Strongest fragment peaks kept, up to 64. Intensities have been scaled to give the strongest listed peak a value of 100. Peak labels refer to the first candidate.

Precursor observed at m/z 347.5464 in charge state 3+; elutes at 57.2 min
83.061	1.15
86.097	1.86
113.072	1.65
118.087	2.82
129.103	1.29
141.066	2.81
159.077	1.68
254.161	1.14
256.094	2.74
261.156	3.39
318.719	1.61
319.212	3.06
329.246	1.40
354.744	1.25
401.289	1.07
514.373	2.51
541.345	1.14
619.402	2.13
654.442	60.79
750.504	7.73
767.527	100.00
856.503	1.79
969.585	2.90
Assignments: y3 +IRL (401.289); y4 +I (514.373); y6 +PR (767.527); y8 +SD (969.585); b2 +AS (159.077); y6-NH3 (750.504); b2-H2O (141.066); b3-H2O (256.094); int. PR (254.161); Imm-L/I (86.097)
Peptide candidates: {"ASDPRIIRL": 0.99}
Monoisotopic mass: 1039.6138 Da
Intensity explained: 60%
Bond coverage: 5 of 8
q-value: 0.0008
Measured neutral mass: 1039.617 Da
Order not fixed by the main ion series: P4-R5, I7-L9

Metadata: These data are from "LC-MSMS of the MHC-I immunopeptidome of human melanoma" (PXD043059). The specimen is from Homo sapiens. Sample details: extract: MHC class I immunoprecipitated peptides. The spectra come from peptides that were not subjected to protease digestion. MS used: orbitrap.